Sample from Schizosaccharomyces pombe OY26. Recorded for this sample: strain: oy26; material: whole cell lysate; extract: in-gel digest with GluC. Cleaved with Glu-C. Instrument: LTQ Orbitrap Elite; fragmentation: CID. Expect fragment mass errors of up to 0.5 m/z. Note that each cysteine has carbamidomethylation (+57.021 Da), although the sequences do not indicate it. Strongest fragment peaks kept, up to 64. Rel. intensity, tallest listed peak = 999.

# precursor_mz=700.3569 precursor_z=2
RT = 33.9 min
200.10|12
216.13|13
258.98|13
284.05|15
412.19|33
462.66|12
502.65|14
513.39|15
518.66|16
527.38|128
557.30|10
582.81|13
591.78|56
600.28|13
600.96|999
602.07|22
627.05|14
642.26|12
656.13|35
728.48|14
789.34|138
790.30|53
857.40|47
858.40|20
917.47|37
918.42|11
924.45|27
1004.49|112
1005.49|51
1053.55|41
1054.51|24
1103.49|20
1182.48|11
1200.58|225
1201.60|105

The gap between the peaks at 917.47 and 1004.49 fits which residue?
The gap equals 87.02 and corresponds to serine (S), which has a residue mass of 87.03.

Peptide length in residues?
It contains 13 residues.

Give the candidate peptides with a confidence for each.
1) AQPVSKPKESAEE (confidence 99%)

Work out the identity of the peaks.
600.96 y(11)++
1200.58 y(11)
789.34 y(7)
1004.49 y(9)
1201.60 y(11) isotope
591.78 y(11)-H2O++
790.30 y(7) isotope
1005.49 y(9) isotope
917.47 y(8)
1103.49 y(10)
200.10 b(2)
918.42 y(8) isotope

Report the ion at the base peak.
The ion observed at m/z 600.96 is y(11)++. It represents the last 11 residues (PVSKPKESAEE), charge 2+.

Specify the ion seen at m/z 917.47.
What appears at m/z 917.47 is y(8), namely the last 8 residues (KPKESAEE), charge 1+.